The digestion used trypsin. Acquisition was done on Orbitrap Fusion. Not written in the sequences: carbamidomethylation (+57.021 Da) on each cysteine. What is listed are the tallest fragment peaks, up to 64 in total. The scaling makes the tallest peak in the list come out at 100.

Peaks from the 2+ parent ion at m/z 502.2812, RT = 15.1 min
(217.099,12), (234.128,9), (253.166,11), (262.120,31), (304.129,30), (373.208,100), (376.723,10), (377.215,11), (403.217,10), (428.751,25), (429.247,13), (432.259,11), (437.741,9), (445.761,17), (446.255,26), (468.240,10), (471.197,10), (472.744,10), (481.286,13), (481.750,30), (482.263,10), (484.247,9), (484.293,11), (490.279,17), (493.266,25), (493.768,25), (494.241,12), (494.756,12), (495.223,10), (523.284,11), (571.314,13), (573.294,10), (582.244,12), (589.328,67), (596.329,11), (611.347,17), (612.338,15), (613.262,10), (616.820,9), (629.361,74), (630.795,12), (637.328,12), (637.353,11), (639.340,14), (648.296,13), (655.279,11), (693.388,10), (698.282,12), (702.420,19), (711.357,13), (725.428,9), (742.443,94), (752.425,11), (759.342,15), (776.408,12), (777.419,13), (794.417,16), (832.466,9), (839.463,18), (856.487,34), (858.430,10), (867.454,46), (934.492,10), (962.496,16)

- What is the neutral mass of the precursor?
  Computed: 1002.548 Da. Method: (m/z − 1.00728) × 2.

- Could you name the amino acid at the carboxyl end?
  K, lysine.

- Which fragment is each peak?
  373.208 is y(3) +PEK, 629.361 is y(5) +QK, 742.443 is y(6) +I, 856.487 is y(7) +N, 428.751 is y(7)++, 262.120 is b(2) +FN, 611.347 is y(5)-H2O, 612.338 is y(5)-NH3, 725.428 is y(6)-NH3, 839.463 is y(7)-NH3, 234.128 is a(2), 493.768 is p-NH3++

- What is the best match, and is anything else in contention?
  #1 FNIQKPEK (98%)